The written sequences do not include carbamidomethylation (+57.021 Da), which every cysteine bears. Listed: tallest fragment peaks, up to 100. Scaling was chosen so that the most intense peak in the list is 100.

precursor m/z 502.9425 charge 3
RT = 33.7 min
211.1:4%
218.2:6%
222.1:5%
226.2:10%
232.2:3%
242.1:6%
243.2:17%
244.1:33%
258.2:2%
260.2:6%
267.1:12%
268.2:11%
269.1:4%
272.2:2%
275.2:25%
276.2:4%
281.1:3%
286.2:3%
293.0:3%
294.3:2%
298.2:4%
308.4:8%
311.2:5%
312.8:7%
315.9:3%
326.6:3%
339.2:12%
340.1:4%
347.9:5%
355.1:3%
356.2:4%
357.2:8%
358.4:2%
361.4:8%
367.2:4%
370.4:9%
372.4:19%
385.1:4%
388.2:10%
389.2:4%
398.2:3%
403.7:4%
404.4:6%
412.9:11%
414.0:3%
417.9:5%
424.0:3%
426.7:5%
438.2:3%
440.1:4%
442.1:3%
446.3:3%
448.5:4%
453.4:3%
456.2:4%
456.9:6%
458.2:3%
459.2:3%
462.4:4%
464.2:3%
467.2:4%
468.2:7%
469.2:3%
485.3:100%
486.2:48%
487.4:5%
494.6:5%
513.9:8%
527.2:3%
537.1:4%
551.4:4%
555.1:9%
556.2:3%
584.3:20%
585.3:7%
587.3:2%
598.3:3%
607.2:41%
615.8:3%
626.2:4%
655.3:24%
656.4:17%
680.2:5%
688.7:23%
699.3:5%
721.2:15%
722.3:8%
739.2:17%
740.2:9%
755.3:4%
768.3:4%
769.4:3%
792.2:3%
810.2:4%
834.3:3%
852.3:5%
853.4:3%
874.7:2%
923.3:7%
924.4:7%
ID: IGHCSPSIAVPIGAK
Probability correct: 99%
Other candidates: -
Mods: only the fixed ones | Elemental formula: C66H111N19O19S | Calculated monoisotopic mass: 1505.8024 Da | Matched intensity: 35% | Bond coverage: 7 of 14 | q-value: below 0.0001 | Protein's organism: Bacillus subtilis | Precursor neutral mass: 1505.806 Da | Residues the ladder does not order: I1-S5, P6-S7, G13-K15
Peak identities:
ion	m/z
y3	275.2
y4	388.2
y5	485.3
y5++	243.2
y6	584.3
y7	655.3
b5	555.1
b7	739.2
b7++	370.4
b8	852.3
b9	923.3
b7-H2O	721.2
b5 isotope	556.2
y6 isotope	585.3
b7-H2O isotope	722.3
b7 isotope	740.2
b8 isotope	853.4

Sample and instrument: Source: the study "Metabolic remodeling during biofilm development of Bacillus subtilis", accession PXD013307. Sampled organism(s): Bacillus subtilis subsp. subtilis NCIB 3610 = ATCC 6051 = DSM 10. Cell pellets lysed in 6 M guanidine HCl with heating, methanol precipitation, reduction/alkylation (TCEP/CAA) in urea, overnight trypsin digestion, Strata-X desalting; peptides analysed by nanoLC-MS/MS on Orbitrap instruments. Experimental condition: strain: NCIB 3610; material: pellicle biofilm cells; time: 28 h. Cleaved with trypsin. Method used for fragmentation: HCD. Low-resolution MS/MS; allow 0.5 m/z on fragment masses.